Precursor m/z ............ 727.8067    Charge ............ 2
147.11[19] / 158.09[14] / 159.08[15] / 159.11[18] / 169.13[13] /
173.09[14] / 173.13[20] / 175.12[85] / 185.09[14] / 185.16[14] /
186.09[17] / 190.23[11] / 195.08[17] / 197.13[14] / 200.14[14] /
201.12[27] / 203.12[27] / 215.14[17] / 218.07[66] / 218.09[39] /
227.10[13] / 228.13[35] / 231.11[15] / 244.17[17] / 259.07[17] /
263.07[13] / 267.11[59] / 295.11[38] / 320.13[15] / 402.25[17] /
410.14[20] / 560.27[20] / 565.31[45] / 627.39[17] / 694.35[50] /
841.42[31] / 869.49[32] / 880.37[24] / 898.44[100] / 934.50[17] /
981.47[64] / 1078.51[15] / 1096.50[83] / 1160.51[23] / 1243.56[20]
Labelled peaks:
* 158.09 = y1-NH3+
* 175.12 = y1+
* 231.11 = b2-CH4SO+
* 267.11 = a2+
* 295.11 = b2+
* 402.25 = y3+
* 410.14 = b3+
* 565.31 = y4+
* 694.35 = y5+
* 841.42 = y6+
* 898.44 = y7+
* 981.47 = y8-CH4SO+
* 1096.50 = y9-CH4SO+
* 1160.51 = y9+
What it could be:
1) M[+15.9949]FDM[+15.9949]GFEYQVR (0.99)
Theoretical neutral mass: 1453.6006 Da
Precursor error: -1.2 ppm
Bond coverage: 8 of 10
Protein: ATP-dependent RNA helicase DDX42 (DDX42, Q86XP3)
Position in protein: 412-422
Taxon: Homo sapiens
Order taken from the database: M1-F2, Q9-V10

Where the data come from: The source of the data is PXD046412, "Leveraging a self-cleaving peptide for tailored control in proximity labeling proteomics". Organism of origin: Homo sapiens. Recorded for this sample: material: cells; extract: streptavidin pull-down of biotinylated proteins. The peptides result from digestion with trypsin. Measured on Q Exactive HF. These are deconvoluted peaks, so an ion of higher charge, the precursor included, can appear at its 1+ m/z.